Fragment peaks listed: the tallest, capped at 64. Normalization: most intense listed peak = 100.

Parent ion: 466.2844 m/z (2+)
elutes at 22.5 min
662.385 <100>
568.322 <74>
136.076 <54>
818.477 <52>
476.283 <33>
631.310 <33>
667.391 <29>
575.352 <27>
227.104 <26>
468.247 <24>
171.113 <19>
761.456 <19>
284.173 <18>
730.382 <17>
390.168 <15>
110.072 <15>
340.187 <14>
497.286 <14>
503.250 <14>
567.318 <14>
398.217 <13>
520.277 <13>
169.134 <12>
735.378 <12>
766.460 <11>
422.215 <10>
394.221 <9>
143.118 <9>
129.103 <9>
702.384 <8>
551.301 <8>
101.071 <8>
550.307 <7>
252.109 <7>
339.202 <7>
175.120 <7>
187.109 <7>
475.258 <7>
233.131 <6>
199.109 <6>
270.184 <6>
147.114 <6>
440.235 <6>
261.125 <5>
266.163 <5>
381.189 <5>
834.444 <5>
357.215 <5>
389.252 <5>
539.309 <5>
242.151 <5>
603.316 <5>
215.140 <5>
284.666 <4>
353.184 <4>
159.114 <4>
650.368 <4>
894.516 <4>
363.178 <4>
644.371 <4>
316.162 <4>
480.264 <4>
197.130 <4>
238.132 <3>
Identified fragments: 175.120 y(1) | 389.252 y(3) | 476.283 y(4) | 575.352 y(5) | 662.385 y(6) | 761.456 y(7) | 818.477 y(8) | 171.113 b(2) | 270.184 b(3) | 357.215 b(4) | 644.371 b(7) | 339.202 b(4)-H2O | 143.118 a(2)
Interpretation: LGVSVSTLR (firm)
Mods: none | Theoretical neutral mass: 930.5498 Da | Bonds covered: 8 of 8 | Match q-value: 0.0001
Looks chimeric with: YPEIQVVAVNHK/3 at m/z 466.26, with 147.114 y(1) | 261.125 b(2) | 284.173 y(2) | 390.168 b(3) | 398.217 y(3) | 497.286 y(4) | 503.250 b(4) | 568.322 y(5) | 631.310 b(5) | 667.391 y(6) | 730.382 b(6) | 766.460 y(7) | 894.516 y(8)

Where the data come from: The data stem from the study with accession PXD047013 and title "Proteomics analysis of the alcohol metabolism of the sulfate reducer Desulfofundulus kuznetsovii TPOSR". organism=Desulfofundulus sp. TPOSR. Recorded for this sample: strain: TPOSR (DSM 110707); genome: GCF_011393055.1; material: cells; treatment: lactate (20 mM) as electron donor; time: mid-exponential phase. The proteins had been digested by trypsin. Instrument and fragmentation method: Orbitrap Exploris 480, HCD.